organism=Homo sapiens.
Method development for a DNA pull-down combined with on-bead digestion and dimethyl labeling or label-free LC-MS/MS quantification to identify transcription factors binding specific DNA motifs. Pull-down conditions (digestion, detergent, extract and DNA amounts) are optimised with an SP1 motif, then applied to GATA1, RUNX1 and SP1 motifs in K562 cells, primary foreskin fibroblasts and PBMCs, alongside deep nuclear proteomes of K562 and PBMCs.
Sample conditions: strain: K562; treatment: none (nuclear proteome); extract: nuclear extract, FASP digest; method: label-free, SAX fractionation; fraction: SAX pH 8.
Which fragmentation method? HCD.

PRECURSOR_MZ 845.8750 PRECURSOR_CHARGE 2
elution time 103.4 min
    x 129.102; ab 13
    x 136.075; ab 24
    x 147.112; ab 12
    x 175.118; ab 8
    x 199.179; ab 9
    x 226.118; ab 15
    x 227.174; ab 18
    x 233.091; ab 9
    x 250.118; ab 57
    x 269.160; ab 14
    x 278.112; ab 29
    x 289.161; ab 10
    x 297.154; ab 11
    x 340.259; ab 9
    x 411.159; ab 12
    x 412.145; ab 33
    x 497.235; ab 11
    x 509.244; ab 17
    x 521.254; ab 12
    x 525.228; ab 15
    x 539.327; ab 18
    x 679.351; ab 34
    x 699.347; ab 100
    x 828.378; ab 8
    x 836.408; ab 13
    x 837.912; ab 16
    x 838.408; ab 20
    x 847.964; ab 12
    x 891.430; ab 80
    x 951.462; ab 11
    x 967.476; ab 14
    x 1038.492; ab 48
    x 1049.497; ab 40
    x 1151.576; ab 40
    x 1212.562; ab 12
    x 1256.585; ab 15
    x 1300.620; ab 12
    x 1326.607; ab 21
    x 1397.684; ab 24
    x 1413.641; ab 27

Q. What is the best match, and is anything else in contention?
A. {"NYSGGYGTPDGLGGYGR": 0.99}

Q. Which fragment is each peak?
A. 136.075 imm Y; 175.118 y1; 250.118 a2; 278.112 b2; 497.235 internal PDGLGG; 509.244 y5; 679.351 y7; 891.430 y9; 1049.497 y11; 1212.562 y12; 1326.607 y14; 1413.641 y15

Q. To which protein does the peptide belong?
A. Heterogeneous nuclear ribonucleoprotein H3 (HNRNPH3, P31942), residues 307 to 323.

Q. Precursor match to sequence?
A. The expected m/z is 845.8764, making the error -1.7 ppm.

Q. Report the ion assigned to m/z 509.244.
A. The ion y5 gives the peak at m/z 509.244; it corresponds to the last 5 residues (GGYGR), charge 1+.

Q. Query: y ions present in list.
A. y1, y5, y7, y9, y11, y12, y14 and y15.